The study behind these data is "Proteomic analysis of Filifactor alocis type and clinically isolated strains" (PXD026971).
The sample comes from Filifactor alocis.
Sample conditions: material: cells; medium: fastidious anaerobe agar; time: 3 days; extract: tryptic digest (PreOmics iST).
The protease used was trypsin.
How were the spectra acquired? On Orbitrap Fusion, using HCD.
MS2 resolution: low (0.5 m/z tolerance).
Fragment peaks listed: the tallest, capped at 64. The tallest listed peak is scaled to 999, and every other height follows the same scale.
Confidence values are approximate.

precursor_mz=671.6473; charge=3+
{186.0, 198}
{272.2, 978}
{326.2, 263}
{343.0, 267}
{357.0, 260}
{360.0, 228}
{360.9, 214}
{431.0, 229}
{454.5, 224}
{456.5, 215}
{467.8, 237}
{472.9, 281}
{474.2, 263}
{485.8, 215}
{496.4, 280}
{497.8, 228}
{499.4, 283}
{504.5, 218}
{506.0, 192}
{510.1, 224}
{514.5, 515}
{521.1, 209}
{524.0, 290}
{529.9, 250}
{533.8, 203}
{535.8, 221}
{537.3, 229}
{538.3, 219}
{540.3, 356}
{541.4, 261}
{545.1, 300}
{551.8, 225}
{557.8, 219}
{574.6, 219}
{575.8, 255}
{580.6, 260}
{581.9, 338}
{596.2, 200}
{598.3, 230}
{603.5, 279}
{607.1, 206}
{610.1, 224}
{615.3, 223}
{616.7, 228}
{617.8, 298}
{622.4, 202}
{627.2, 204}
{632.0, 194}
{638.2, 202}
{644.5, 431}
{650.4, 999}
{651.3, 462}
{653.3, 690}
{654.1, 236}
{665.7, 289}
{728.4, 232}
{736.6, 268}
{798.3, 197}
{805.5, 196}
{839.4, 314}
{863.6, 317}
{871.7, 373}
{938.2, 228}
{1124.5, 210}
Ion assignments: {"y2": 272.2, "y4": 514.5, "y5^2": 326.2, "y6": 798.3, "y10^2": 615.3, "y12^3": 499.4, "y13^2": 805.5, "b15^2": 871.7, "y4-H2O": 496.4, "y8^2 or y13^3": 537.3, "b6-NH3 or y16^3": 638.2, "prec-H2O^3": 665.7}
Peptide: TSQSNHEGVFQM[Oxidation]HLEPR (good, 90%)
Modifications: oxidation on M12
Molecular formula: C84H129N27O29S
Explained intensity: 22%
Backbone bonds with an ion: 7 of 16
Species: Filifactor alocis
Neutral mass: 2011.920 Da